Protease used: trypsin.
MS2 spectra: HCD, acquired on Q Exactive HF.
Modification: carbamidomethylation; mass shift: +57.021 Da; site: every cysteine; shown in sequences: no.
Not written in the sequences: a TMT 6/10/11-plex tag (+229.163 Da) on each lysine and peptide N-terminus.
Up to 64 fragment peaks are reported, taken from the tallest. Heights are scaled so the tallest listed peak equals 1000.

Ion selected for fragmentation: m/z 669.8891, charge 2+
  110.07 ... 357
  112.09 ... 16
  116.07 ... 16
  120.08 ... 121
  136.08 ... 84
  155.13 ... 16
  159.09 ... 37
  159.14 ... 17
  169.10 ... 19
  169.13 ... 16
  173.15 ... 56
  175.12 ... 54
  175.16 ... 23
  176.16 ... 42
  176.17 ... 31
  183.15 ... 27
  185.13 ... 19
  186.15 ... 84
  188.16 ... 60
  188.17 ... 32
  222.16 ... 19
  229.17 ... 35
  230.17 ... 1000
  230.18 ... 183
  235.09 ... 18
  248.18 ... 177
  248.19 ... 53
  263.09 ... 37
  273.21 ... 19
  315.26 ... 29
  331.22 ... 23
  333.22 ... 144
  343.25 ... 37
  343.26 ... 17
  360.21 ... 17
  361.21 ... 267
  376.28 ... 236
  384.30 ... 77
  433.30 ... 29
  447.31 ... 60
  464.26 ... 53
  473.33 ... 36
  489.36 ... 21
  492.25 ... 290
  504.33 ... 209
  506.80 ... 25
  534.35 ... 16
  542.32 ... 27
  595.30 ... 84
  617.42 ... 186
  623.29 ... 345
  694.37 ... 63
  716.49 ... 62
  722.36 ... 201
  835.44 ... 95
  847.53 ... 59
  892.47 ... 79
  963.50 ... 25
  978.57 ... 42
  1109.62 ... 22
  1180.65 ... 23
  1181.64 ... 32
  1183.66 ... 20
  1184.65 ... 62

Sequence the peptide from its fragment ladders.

In neutral form, the 2+ precursor at m/z 669.8891 has a mass of 1337.764 Da.

Reading the y ions from the C-terminus, with water plus a proton (19.018) as the start:
y1 376.28: +357.26 = K(+229.16)
y2 447.31: +71.03 = A
y3 504.33: +57.02 = G
y4 617.42: +113.09 = L/I
y5 716.49: +99.07 = V
y6 847.53: +131.04 = M
y7 978.57: +131.04 = M
Subtracting the last y ion from MH+: 360.20 = M with the terminal +229.16

b series read N-terminus first; origin at a proton (1.007):
b1 361.21: +360.20 = M with the terminal +229.16
b2 492.25: +131.04 = M
b3 623.29: +131.04 = M
b4 722.36: +99.07 = V
b5 835.44: +113.08 = L/I
b6 892.47: +57.03 = G
b7 963.50: +71.03 = A
MH+ less water exceeds the last b ion by 357.26, corresponding to K(+229.16)

The matching sequence is MMMVLGAK, which has a calculated mass of 1337.764 Da. Telling L from I takes more than these masses.

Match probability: 99%
Fragment ions: 376.28 is y1; 447.31 is y2; 504.33 is y3; 617.42 is y4; 716.49 is y5; 847.53 is y6; 978.57 is y7; 361.21 is b1; 492.25 is b2; 623.29 is b3; 722.36 is b4; 835.44 is b5; 892.47 is b6; 963.50 is b7; 333.22 is a1; 464.26 is a2; 595.30 is a3; 694.37 is a4; 235.09 is internal-MM-CO; 263.09 is internal-MM; 230.17 is cleaved tag